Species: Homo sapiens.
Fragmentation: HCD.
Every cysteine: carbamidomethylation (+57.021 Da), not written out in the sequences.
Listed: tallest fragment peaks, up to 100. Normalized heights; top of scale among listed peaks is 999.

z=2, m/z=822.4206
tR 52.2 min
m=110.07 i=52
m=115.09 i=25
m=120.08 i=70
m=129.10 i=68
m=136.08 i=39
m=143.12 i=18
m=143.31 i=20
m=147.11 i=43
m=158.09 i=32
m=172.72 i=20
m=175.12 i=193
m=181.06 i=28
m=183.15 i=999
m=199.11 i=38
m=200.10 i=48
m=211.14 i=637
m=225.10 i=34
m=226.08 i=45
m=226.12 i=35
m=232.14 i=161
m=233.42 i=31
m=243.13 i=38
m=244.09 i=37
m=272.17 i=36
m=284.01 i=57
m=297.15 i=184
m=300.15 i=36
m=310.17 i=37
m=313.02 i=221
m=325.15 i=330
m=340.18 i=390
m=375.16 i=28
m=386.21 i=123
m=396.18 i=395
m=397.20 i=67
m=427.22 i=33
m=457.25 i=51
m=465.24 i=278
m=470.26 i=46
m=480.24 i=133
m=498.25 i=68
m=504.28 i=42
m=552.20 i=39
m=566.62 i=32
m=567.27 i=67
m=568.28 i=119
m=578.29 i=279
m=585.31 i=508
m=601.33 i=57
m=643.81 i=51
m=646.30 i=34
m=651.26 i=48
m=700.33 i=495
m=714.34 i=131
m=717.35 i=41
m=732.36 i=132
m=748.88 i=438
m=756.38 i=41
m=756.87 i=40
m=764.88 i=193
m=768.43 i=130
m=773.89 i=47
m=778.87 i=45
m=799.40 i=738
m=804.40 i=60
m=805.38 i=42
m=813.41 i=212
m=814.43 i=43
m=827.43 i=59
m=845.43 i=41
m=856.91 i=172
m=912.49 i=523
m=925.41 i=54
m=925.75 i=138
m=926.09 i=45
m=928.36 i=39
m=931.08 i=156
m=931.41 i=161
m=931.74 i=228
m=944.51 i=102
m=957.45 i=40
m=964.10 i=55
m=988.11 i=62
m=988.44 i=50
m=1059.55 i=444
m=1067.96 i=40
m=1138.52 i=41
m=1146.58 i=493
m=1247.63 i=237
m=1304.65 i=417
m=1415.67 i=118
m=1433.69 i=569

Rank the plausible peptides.
1. PLEGTSFIVDQANRP 99%

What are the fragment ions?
{"272.17": "y2", "386.21": "y3", "457.25": "y4", "585.31": "y5", "700.33": "y6", "799.40": "y7", "912.49": "y8", "1146.58": "y10", "1247.63": "y11", "1304.65": "y12", "1433.69": "y13", "717.35": "y13^2+", "773.89": "y14^2+", "211.14": "b2", "340.18": "b3", "397.20": "b4", "498.25": "b5", "732.36": "b7", "845.43": "b8", "944.51": "b9", "764.88": "b14^2+", "568.28": "y5-NH3", "1415.67": "y13-H2O", "480.24": "b5-H2O", "567.27": "b6-H2O", "714.34": "b7-H2O", "827.43": "b8-H2O", "756.38": "b14-NH3^2+", "183.15": "a2", "470.26": "a5", "813.41": "precursor-H2O^2+", "200.10": "QA internal", "243.13": "LE internal", "244.09": "DQ internal", "300.15": "LEG internal", "120.08": "imm(F)"}

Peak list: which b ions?
b2, b3, b4, b5, b7, b8, b9 and b14.